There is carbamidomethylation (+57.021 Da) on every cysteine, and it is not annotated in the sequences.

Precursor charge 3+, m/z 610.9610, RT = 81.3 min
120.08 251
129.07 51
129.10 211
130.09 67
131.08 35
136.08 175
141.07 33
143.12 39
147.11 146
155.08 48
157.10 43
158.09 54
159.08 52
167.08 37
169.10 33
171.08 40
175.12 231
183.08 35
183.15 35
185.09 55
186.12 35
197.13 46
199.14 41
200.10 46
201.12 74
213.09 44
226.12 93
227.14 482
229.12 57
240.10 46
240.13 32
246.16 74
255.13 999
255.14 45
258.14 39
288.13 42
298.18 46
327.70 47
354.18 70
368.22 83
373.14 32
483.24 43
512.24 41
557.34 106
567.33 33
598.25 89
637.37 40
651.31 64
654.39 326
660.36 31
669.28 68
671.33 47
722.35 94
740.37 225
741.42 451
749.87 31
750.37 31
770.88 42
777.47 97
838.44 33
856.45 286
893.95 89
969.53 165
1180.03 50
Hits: {"[Delta:H(2)C(2)]-AQQEDALAQQAFEEAR": "fairly high, 85%", "other": "very low, 15%"}
Modified residues: an acetaldehyde adduct on the N-terminus; Intensity explained: 16%; Cleavages seen: 8 of 15; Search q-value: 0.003; Protein: Core-binding factor subunit beta (CBFB, Q13951); Location: 132-147; Observed mass: 1829.861 Da
Peaks accounted for: 175.12 y_1 | 246.16 y_2 | 651.31 y_5 | 722.35 y_6 | 226.12 b_2 | 354.18 b_3 | 598.25 b_5 | 669.28 b_6 | 158.09 y_1-NH3 | 120.08 immonium F

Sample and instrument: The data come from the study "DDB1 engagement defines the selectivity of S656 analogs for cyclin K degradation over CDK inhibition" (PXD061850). Source organism: Homo sapiens. Recorded for this sample: strain: OCI-AML5; material: cells. Proteolytic enzyme: trypsin. Data were collected with HCD fragmentation on Q Exactive HF.